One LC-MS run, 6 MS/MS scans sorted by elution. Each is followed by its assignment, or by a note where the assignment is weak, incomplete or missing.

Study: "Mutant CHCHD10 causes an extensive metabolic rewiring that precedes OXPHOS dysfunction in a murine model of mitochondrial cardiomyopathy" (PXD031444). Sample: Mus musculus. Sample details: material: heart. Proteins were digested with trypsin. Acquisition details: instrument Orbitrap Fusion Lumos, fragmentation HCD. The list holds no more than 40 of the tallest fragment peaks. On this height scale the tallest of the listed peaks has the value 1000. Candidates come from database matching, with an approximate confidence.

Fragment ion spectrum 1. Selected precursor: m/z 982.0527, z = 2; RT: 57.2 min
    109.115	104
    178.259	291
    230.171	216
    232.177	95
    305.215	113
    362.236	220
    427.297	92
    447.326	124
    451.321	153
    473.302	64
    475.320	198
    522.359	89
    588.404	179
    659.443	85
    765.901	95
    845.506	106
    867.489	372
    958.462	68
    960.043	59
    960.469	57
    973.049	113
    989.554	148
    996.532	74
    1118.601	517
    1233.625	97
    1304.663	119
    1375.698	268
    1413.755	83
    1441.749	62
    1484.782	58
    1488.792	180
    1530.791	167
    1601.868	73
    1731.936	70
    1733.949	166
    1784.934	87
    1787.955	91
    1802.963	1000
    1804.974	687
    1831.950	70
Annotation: 451.321 [y1], 522.359 [y2], 1118.601 [y8], 1233.625 [y9], 1304.663 [y10], 1375.698 [y11], 1488.792 [y12], 1601.868 [y13], 362.236 [b1], 475.320 [b2], 588.404 [b3], 659.443 [b4], 845.506 [b6], 996.532 [b7], 1441.749 [b12], 447.326 [a2], 1413.755 [a12], 973.049 [prec-H2O²⁺], 305.215 [intact tag]
Rank 1: [+304.2071]-GILAADESTGSIAK[+304.2071] + a sodium ion in place of a proton (+21.982 Da) (site open) (high)
Observed mass: 1962.091 Da

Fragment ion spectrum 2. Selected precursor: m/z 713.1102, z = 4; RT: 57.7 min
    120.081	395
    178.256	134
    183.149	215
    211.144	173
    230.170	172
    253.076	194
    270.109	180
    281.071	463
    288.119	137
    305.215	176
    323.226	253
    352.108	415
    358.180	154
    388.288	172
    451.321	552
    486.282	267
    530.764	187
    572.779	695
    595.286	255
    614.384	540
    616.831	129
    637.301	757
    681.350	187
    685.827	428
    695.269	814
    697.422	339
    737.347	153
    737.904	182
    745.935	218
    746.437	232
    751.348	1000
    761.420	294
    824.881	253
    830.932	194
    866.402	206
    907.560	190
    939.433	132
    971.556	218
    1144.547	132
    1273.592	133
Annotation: 451.321 [y1], 614.384 [y2], 761.420 [y3], 971.556 [y5], 486.282 [y5²⁺], 1144.547 [b7], 572.779 [b7²⁺], 1273.592 [b8], 637.301 [b8²⁺], 685.827 [b9²⁺], 751.348 [b10²⁺], 824.881 [b11²⁺], 939.433 [b13²⁺], 697.422 [y3-CH4SO], 907.560 [y5-CH4SO], 866.402 [b12-H2O²⁺], 183.149 [internal-PL-CO], 211.144 [internal-PL], 358.180 [internal-PLM[+15.9949]], 120.081 [imm(F)], 305.215 [intact tag]
Rank 1: [+304.2071]-RGHNEMDEPMFTQPLM[+15.9949]YK[+304.2071] picked at isotope +1 (very high)
Formula: C112[13C]14H196N28[15N]4O36S3
Observed mass: 2848.412 Da (M+1 peak)

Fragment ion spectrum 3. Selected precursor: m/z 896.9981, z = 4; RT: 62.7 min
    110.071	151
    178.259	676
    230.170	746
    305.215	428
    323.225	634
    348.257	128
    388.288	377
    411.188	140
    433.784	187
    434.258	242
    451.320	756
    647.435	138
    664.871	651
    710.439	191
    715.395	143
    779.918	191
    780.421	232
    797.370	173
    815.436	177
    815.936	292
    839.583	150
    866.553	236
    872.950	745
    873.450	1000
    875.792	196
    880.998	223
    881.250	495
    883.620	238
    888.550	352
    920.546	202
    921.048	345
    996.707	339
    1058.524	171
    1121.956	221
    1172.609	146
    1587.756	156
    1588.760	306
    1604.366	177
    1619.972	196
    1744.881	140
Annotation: 451.320 [y1], 883.620 [y2], 996.707 [y3], 920.546 [y11²⁺], 434.258 [b1], 866.553 [b2], 433.784 [b2²⁺], 664.871 [b6²⁺], 715.395 [b7²⁺], 779.918 [b8²⁺], 815.436 [b9²⁺], 1744.881 [b10], 872.950 [b10²⁺], 888.550 [y11-CH4SO²⁺], 305.215 [intact tag], 780.421 [b8²⁺ M+1], 815.936 [b9²⁺ M+1], 873.450 [b10²⁺ M+1], 921.048 [y11²⁺ M+1]
Rank 1: [+304.2071]-EK[+304.2071]PSYDTEADPSEGLM[+15.9949]NVLK[+304.2071]K[+304.2071] picked at isotope +1 (high) or [+304.2071]-EK[+304.2071]PSYDTEADP[+15.9949]SEGLMNVLK[+304.2071]K[+304.2071] picked at isotope +1 (very low)
The site of the modification is ambiguous.
Formula: C133[13C]28H263N29[15N]8O50S
Observed mass: 3583.963 Da (M+1 peak)

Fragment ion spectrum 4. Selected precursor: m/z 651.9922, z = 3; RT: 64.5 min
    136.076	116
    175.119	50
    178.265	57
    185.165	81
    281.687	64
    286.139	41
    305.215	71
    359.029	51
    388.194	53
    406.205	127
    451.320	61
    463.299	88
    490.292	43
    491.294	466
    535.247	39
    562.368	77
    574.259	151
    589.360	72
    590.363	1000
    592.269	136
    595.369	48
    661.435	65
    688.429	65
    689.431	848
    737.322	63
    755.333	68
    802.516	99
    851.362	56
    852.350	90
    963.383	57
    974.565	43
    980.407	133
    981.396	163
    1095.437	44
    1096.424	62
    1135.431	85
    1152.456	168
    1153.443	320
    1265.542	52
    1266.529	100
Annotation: no ion series assigned
Rank 1: none found
Observed mass: 1952.955 Da

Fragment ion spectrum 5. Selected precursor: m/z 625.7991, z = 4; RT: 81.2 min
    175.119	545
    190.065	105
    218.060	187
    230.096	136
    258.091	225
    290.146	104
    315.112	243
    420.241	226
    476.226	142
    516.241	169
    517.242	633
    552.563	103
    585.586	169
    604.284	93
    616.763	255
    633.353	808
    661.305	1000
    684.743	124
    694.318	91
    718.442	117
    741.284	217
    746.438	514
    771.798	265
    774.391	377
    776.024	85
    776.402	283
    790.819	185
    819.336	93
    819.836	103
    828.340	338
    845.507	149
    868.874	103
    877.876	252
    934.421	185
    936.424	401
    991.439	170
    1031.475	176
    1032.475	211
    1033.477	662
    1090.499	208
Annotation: no ion series assigned
Rank 1: no confident match
Observed mass: 2499.167 Da

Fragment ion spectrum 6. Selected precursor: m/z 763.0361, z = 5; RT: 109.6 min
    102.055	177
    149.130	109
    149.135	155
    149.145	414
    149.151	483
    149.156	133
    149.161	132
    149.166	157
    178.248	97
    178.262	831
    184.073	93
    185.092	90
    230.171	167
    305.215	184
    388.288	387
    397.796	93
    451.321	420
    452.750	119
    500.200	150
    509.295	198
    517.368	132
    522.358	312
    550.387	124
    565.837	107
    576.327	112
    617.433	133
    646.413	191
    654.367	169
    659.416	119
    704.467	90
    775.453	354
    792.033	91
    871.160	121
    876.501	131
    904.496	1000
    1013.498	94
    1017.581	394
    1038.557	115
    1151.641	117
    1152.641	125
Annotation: 451.321 [y1], 522.358 [y2], 659.416 [y3], 1038.557 [y6], 1151.641 [y7], 576.327 [y7²⁺], 654.367 [y9²⁺], 517.368 [b2], 646.413 [b3], 775.453 [b4], 904.496 [b5], 1017.581 [b6], 876.501 [a5], 500.200 [internal-PSAED], 617.433 [internal-ALK[+304.2071]], 704.467 [internal-ALK[+304.2071]S], 102.055 [imm(E)], 305.215 [intact tag], 1152.641 [y7 M+1]
Rank 1: [+304.2071]-VLEEELLALK[+304.2071]SPSAEDVAGVLESYHAK[+304.2071] picked at isotope +1 (high)
Formula: C153[13C]21H284N34[15N]6O53
Observed mass: 3810.144 Da (M+1 peak)